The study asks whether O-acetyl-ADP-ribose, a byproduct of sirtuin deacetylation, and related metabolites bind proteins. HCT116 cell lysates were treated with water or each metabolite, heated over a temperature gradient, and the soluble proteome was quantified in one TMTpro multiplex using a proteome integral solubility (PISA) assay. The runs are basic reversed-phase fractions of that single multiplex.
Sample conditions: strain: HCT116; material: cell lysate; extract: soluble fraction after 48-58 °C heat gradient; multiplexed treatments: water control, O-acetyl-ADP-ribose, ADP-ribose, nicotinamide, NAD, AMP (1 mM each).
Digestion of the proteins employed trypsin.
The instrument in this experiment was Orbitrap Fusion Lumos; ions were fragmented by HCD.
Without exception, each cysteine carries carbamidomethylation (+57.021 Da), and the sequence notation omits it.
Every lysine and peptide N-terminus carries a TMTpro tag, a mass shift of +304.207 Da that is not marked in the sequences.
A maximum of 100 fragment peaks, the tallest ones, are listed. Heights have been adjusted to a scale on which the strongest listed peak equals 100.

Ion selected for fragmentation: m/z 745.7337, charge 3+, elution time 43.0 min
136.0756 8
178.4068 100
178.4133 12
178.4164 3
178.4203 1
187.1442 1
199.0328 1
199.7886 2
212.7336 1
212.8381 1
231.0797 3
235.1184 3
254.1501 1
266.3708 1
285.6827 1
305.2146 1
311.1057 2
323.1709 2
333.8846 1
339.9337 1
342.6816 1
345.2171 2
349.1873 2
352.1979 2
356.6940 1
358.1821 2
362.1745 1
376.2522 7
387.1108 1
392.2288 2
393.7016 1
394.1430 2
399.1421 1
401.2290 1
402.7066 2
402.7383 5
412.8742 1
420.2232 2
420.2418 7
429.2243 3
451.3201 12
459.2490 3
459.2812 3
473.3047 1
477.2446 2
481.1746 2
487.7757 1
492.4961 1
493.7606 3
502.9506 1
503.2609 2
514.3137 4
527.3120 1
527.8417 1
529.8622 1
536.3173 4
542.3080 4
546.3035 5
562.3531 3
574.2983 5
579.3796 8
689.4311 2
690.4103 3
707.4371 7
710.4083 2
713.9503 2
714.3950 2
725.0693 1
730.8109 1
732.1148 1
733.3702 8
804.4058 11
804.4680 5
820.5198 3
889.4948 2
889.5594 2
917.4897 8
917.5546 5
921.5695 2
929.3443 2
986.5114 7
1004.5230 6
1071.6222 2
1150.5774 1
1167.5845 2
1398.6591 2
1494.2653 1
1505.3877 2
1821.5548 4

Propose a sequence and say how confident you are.
DPTDALSYM[+15.9949]TIQQK
Reliability: confident
Other contenders: none found

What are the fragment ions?
451.3201: y1
579.3796: y2
707.4371: y3
820.5198: y4
921.5695: y5
420.2418: b1
733.3702: b4
804.4058: b5
917.4897: b6
1004.5230: b7
1167.5845: b8
562.3531: y2-NH3
689.4311: y3-H2O
690.4103: y3-NH3
986.5114: b7-H2O
889.4948: a6
362.1745: int M[+15.9949]TI
136.0756: imm(Y)
305.2146: whole tag

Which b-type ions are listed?
b1, b4, b5, b6, b7 and b8.

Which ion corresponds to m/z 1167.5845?
m/z 1167.5845 is due to b8, that is, the first 8 residues (DPTDALSY), charge 1+.

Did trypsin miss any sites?
There are none.

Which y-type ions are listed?
y1, y2, y3, y4 and y5.